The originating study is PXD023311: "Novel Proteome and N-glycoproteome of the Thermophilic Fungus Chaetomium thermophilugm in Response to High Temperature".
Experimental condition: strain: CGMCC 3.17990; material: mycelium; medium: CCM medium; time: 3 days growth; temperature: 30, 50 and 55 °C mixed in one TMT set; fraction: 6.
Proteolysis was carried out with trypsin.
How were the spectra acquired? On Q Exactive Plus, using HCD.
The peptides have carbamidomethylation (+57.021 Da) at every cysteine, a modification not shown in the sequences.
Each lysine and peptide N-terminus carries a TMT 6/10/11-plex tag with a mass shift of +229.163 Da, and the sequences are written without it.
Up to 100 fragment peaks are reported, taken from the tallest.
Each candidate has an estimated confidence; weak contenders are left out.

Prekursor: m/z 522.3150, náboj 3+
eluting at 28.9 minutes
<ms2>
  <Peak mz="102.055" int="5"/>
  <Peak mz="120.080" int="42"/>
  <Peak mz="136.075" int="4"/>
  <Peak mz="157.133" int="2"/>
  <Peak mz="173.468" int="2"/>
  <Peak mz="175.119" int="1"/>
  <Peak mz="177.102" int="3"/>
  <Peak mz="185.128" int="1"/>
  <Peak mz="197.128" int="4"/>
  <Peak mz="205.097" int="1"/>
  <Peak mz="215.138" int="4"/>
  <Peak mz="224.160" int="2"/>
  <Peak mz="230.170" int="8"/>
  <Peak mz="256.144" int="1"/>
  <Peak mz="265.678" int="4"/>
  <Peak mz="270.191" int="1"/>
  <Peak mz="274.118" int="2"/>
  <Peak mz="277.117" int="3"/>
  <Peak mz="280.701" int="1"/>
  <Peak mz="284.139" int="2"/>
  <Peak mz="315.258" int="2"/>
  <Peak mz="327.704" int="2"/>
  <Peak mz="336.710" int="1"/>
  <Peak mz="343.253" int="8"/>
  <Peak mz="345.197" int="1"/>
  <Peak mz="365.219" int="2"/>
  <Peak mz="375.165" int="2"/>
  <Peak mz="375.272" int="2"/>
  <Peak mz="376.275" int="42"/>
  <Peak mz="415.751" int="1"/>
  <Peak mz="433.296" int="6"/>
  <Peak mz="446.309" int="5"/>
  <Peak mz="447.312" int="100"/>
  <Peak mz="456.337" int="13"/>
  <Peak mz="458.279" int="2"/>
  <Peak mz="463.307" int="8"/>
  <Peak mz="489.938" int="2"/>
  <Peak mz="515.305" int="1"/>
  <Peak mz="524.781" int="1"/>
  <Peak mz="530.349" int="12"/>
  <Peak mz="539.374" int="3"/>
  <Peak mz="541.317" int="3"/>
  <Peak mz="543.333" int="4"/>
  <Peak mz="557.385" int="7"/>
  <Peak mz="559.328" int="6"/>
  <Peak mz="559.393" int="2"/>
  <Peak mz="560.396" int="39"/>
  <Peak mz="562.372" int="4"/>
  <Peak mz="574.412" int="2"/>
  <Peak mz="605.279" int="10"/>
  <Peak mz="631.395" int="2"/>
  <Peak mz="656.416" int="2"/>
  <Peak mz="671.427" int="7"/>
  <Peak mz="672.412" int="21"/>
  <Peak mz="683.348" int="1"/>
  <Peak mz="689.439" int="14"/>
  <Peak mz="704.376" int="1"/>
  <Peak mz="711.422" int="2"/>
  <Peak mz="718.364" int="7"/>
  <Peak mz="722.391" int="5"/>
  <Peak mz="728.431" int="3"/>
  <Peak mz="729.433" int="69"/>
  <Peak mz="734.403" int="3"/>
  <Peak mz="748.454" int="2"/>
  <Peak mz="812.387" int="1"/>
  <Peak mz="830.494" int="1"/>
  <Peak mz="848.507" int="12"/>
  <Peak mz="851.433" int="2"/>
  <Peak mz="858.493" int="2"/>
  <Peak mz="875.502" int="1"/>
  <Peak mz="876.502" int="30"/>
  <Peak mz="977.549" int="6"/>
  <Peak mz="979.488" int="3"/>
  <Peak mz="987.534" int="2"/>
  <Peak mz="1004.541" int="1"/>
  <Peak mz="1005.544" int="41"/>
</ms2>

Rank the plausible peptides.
{"IITDGFEIAK": "99%"}

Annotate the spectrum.
376.28 y1, 447.31 y2, 224.16 y2++, 560.40 y3, 280.70 y3++, 689.44 y4, 343.25 b1, 456.34 b2, 557.39 b3, 672.41 b4, 729.43 b5, 876.50 b6, 1005.54 b7, 671.43 y4-H2O, 336.71 y4-NH3++, 539.37 b3-H2O, 711.42 b5-H2O, 858.49 b6-H2O, 987.53 b7-H2O, 315.26 a1, 848.51 a6, 977.55 a7, 157.13 int(IA-CO), 177.10 int(GF-CO), 185.13 int(IA), 197.13 int(IT-H2O), 205.10 int(GF), 215.14 int(IT), 277.12 int(FE), 102.06 E immonium, 120.08 F immonium, 230.17 cleaved tag
Likely also present: DLTYEQLFSQTPGK (4+), giving 433.30 y2, 458.28 b2, 530.35 y3, 559.33 b3, 631.40 y4, 722.39 b4, 851.43 b5, 979.49 b6